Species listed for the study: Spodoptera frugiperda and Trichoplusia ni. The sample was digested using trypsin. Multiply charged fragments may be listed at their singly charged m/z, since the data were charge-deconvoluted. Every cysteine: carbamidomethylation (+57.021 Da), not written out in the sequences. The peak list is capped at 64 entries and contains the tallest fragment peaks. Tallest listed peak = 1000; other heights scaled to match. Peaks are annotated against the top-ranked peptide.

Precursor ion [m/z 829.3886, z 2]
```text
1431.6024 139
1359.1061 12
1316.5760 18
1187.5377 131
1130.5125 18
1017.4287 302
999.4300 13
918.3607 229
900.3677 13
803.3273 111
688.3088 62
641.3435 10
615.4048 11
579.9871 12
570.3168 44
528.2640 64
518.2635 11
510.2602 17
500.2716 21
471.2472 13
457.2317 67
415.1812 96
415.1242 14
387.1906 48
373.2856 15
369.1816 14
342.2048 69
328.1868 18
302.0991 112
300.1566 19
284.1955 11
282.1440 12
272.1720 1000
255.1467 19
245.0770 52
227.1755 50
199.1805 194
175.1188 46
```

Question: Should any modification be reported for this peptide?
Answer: Yes, the following: deamidation on N8.

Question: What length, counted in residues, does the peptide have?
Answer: Residue count: 14.

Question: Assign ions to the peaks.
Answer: 272.1720 (y2) | 1017.4287 (y8) | 918.3607 (y7) | 199.1805 (a2) | 1431.6024 (y12) | 1187.5377 (y10) | 302.0991 (int(DEG)) | 803.3273 (y6) | 415.1812 (int(IDEG)) | 342.2048 (b3) | 528.2640 (b5) | 688.3088 (y5) | 245.0770 (int(DE)) | 227.1755 (b2) | 175.1188 (y1) | 500.2716 (a5) | 300.1566 (int(EGI)) | 255.1467 (y2-17) | 328.1868 (int(IVN[Deamidated])) | 1316.5760 (y11) | 1130.5125 (y9) | 510.2602 (b5-18) | 999.4300 (y8-18) | 471.2472 (b4) | 282.1440 (int(EGI-18)) | 641.3435 (b6)

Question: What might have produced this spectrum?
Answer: LIDEGIVN[Deamidated]DWDDPR
Assignment confidence: 99%
Next best: none